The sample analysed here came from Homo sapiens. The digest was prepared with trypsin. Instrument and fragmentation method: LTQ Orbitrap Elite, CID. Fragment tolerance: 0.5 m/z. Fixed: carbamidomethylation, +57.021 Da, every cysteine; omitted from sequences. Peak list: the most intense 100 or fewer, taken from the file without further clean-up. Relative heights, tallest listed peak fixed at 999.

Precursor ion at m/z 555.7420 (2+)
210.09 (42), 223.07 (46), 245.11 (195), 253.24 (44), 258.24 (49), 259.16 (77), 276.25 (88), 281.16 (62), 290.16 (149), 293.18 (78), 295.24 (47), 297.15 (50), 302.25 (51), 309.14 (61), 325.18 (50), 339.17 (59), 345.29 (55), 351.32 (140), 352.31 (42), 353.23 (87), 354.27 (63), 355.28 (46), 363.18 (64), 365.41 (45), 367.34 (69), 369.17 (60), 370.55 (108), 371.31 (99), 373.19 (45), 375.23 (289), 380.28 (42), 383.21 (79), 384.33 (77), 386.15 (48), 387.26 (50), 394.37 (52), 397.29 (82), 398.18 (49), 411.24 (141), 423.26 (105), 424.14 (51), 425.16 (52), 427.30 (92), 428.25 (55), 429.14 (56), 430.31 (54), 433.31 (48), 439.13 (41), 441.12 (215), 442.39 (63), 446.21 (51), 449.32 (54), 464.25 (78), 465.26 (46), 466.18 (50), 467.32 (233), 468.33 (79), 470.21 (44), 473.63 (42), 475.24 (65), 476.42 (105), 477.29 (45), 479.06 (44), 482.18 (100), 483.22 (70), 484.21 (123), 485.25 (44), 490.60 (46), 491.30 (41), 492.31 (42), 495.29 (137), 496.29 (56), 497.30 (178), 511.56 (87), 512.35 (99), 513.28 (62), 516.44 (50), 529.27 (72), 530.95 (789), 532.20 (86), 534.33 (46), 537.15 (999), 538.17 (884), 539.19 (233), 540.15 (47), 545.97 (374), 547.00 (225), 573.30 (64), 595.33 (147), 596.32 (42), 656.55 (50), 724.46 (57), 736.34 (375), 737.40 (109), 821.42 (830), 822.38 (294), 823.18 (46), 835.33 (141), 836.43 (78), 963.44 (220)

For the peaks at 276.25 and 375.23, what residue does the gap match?
Gap: 98.98 | Match: valine (V) | Residue mass: 99.07

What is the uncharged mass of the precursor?
It is 1109.469 Da, since (m/z − 1.00728) × 2 gives that value.

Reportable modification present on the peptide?
No, there is none to report.

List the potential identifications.
SAMPEGYVQE
Estimated probability: 0.99
Other possibilities: none

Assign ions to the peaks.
[(259.16, "y2-NH3"), (276.25, "y2"), (290.16, "b3"), (369.17, "b4-H2O"), (375.23, "y3"), (387.26, "b4"), (573.30, "b6"), (595.33, "y5"), (596.32, "y5 M+1"), (736.34, "b7"), (737.40, "b7 M+1"), (821.42, "y7"), (822.38, "y7 M+1"), (835.33, "b8"), (836.43, "b8 M+1"), (963.44, "b9")]

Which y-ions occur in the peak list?
y2, y3, y5 and y7.

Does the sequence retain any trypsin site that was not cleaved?
None were missed.

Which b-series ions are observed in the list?
b3, b4, b6, b7, b8 and b9.